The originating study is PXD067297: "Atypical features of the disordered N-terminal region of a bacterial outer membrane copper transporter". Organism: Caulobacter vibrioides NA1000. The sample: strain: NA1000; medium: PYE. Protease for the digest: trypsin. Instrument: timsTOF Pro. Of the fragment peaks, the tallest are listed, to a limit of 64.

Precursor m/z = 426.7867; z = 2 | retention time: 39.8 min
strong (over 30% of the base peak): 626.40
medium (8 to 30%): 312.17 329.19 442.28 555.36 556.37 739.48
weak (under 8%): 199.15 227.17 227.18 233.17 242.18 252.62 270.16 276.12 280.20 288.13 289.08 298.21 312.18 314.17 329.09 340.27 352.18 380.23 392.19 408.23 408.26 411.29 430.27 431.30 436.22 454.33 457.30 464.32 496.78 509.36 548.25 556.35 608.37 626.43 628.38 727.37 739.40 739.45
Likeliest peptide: LLALLPGR, probability 65%; LLALIPGR, probability 30%
Mass alone cannot separate the I and L versions.
Precursor neutral mass: 851.559 Da
Explained peaks for the first candidate: y3 329.19; y4 442.28; y5 555.36; y6 626.40; y7 739.48; b2 227.18; b3 298.21; b4 411.29; y3-NH3 312.17; b3-H2O 280.20